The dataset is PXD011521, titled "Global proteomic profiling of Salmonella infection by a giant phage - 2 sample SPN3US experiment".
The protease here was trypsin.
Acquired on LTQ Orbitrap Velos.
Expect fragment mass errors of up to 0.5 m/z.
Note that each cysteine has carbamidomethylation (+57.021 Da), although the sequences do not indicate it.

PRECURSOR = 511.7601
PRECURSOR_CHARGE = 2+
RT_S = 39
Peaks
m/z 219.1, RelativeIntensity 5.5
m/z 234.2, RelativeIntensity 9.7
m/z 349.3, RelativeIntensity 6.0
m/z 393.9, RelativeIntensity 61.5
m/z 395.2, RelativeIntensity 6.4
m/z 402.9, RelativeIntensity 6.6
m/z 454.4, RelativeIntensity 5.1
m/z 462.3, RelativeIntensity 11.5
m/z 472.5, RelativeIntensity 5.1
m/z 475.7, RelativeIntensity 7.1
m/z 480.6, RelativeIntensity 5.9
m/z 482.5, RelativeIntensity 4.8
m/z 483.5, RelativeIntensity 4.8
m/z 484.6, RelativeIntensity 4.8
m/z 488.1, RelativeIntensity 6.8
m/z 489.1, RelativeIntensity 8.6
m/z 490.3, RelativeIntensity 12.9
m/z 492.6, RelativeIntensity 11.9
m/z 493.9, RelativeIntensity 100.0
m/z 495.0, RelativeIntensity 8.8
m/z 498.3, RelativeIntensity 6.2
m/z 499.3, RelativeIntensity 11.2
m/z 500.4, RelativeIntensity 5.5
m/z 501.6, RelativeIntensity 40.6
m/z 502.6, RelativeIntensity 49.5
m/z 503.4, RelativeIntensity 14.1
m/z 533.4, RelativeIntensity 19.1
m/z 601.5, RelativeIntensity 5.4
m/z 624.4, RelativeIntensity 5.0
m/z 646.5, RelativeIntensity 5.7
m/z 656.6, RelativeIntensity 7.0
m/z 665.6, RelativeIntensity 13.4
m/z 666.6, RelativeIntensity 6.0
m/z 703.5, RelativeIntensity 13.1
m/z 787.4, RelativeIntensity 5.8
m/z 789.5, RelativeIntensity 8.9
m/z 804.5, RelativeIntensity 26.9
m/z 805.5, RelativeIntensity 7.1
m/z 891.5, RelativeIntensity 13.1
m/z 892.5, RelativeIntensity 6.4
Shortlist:
- MSTGLAIDSK (0.50)
- MSTGLALDSK (0.50)
Annotated peaks for the leading candidate:
393.9  y8-18^2
502.6  prec-18^2
804.5  y8
533.4  y5
891.5  y9
703.5  y7
490.3  b5
462.3  y4
234.2  y2
789.5  b8
805.5  y8+i
402.9  y8^2
892.5  y9+i
787.4  y8-17
646.5  y6
219.1  b2